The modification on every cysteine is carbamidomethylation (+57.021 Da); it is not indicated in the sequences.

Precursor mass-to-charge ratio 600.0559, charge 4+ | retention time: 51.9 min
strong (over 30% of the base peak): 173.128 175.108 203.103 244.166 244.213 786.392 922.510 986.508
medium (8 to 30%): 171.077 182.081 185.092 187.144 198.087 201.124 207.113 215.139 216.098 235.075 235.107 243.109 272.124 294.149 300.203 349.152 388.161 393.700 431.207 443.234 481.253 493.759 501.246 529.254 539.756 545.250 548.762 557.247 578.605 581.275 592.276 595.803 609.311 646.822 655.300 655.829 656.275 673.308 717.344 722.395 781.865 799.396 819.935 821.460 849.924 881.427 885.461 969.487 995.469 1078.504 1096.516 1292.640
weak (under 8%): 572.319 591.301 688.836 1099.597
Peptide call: TTSFNAHPAGVNTLTVIQNHM[Oxidation]K
Chance of being right: 90%
Modifications: oxidation on M21 | Matched intensity: 62% | Bonds covered: 10 of 21 | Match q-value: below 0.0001 | Source protein: Sec 13 protein, putative (EHI_001050, A0A8U0WPV8) | Protein positions: 126-147 | Order not shown by the fragments: S3-H7, P8-T13, M21-K22
Fragment ions:
173.128,int. TV-CO
175.108,a_2
185.092,b_2-H2O
187.144,int. TL-CO
198.087,int. NT-H2O
201.124,int. TV
203.103,b_2
207.113,int. SF-CO
215.139,int. TL
216.098,int. NT
235.107,int. SF
243.109,int. QN
272.124,b_3-H2O
294.149,y_2
349.152,int. SFN
393.700,y_6^2
431.207,y_3
443.234,y_7^2
481.253,y_4-CH4SO
493.759,y_8^2
545.250,y_4
595.803,precursor-NH3^4
609.311,y_5-CH4SO
656.275,y_5-NH3
673.308,y_5
722.395,y_6-CH4SO
786.392,y_6
819.935,y_15^2
821.460,y_7-CH4SO
885.461,y_7
922.510,y_8-CH4SO
969.487,y_8-NH3
986.508,y_8
1099.597,y_9

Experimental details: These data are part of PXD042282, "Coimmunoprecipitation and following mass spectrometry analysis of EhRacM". The sample material stems from Entamoeba histolytica HM-1:IMSS. The sample: strain: HM-1:IMSS; material: trophozoites; genotype: HA-EhRacM overexpression; treatment: DSP crosslinking; medium: BIS medium; extract: anti-HA co-immunoprecipitation eluate. Cleavage enzyme: trypsin. The mass spectrometer used for acquisition was Orbitrap Fusion Lumos.